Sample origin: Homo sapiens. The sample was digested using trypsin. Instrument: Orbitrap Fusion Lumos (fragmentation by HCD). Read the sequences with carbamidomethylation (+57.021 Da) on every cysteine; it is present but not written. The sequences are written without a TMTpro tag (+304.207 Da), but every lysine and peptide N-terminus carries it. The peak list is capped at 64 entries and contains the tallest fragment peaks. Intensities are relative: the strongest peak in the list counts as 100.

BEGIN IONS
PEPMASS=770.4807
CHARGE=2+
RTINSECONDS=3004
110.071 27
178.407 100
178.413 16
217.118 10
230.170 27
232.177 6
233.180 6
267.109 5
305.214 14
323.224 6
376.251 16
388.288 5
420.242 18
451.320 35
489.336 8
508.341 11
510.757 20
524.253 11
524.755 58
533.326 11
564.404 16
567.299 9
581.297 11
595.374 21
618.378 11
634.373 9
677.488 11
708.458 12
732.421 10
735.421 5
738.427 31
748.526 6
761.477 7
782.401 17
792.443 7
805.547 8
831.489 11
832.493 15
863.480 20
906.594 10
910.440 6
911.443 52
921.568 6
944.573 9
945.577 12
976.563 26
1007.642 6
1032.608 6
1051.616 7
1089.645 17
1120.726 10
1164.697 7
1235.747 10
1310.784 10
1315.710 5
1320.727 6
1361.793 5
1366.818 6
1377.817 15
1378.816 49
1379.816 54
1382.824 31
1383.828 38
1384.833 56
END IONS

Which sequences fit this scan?
  DLTTGALLK, 99%

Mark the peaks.
305.214 (intact tag), 420.242 (b1), 451.320 (y1), 533.326 (b2), 564.404 (y2), 634.373 (b3), 677.488 (y3), 735.421 (b4), 748.526 (y4), 761.477 (parent-18^2+), 792.443 (b5), 805.547 (y5), 863.480 (b6), 906.594 (y6), 976.563 (b7), 1007.642 (y7), 1089.645 (b8), 1120.726 (y8)

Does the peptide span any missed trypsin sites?
The peptide contains none.

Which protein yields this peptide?
Prolyl endopeptidase (PREP, P48147), residues 365 to 373.

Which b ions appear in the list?
b1, b2, b3, b4, b5, b6, b7 and b8.